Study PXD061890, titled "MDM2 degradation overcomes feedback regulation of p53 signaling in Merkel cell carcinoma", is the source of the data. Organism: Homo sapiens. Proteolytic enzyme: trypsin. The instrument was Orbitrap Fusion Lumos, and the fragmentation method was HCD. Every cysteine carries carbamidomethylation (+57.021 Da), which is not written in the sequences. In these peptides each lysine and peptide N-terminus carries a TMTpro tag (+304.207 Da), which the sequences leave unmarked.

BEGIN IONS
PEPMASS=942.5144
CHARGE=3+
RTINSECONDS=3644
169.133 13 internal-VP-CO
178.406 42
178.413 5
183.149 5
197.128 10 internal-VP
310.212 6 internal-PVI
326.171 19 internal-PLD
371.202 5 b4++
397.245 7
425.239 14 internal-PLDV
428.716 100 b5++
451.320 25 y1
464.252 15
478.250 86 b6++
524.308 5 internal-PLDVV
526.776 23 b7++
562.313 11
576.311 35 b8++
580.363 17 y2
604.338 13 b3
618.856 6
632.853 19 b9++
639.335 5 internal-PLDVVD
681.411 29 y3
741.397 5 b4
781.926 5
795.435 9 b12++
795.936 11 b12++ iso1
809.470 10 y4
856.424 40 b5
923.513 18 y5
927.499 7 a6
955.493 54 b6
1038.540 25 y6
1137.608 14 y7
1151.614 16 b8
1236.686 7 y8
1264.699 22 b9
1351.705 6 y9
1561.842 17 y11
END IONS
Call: GNQHDVPVIPLDVVDNQTEK [0.99]
Calculated mass: 2824.5216 Da; Error: -0.1 ppm; Intensity explained: 88%; Neutral mass: 2824.521 Da